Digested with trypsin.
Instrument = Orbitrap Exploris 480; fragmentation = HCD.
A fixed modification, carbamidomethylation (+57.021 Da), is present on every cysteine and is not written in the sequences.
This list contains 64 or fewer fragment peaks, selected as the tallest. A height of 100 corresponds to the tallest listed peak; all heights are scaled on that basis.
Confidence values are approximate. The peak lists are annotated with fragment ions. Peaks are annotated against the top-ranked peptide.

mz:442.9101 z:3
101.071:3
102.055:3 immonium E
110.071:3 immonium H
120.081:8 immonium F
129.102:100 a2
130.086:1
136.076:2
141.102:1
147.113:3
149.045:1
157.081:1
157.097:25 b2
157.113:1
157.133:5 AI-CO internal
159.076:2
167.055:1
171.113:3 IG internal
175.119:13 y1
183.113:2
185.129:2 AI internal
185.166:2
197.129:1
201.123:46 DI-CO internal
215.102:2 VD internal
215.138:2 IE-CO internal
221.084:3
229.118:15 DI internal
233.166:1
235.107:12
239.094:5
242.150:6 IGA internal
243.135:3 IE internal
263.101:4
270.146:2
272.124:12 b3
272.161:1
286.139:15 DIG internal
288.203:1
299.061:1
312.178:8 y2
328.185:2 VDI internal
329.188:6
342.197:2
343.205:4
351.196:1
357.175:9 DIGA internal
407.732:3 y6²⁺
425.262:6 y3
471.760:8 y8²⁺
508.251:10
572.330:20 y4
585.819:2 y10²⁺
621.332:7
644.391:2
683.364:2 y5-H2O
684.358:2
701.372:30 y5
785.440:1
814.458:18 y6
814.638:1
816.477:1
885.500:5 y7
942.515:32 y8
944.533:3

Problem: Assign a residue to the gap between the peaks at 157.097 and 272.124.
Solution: Observed 115.027, residue mass 115.027, matched to aspartate (D).

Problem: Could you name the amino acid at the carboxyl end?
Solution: Arginine, i.e. R.

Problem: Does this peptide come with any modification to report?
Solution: Modifications to report: none.

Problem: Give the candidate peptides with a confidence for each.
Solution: GVDIGAIEFIHR
Reliability: firm
Not ruled out: none

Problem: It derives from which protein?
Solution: ATP-binding component of ABC transporter (RL0197, Q1MMW6, Rhizobium johnstonii), residues 437 to 448; the same sequence is also encoded elsewhere (other genes: 14).